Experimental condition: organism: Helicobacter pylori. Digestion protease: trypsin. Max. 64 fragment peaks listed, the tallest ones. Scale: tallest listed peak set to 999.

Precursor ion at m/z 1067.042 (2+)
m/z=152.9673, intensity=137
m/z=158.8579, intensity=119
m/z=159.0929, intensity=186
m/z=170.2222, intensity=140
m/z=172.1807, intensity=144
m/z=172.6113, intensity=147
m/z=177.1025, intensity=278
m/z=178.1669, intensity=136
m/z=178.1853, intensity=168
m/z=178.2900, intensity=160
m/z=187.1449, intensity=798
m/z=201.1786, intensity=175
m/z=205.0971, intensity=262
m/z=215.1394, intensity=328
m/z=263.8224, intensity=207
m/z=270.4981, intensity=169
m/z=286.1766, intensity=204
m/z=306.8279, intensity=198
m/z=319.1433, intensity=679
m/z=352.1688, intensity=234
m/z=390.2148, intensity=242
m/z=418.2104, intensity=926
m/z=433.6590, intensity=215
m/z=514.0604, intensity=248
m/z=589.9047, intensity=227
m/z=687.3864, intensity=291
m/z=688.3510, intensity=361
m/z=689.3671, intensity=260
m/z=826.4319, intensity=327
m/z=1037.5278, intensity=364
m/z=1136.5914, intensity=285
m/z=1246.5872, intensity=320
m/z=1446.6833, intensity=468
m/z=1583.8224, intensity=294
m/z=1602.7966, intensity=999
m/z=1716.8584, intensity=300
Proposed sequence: GFNVIGVSIDSEQVHFAWK
Assignment confidence: 0.90
Modified residues: none | Elemental formula: C99H145N25O28 | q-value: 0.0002 | Source protein: Alkyl hydroperoxide reductase C (ahpC, P21762) | Location: 67-85 | Taxon: Helicobacter pylori | Neutral mass: 2132.069 Da | Order not fixed by the main ion series: G1-F2, G6-V7, S8-I9, D10-V14, H15-K19
Matched peaks: 159.09 is immonium W, 177.10 is a2, 205.10 is b2, 319.14 is b3, 390.21 is a4, 418.21 is b4, 687.39 is b7, 688.35 is y5, 1246.59 is y10, 1446.68 is y12, 1602.80 is y14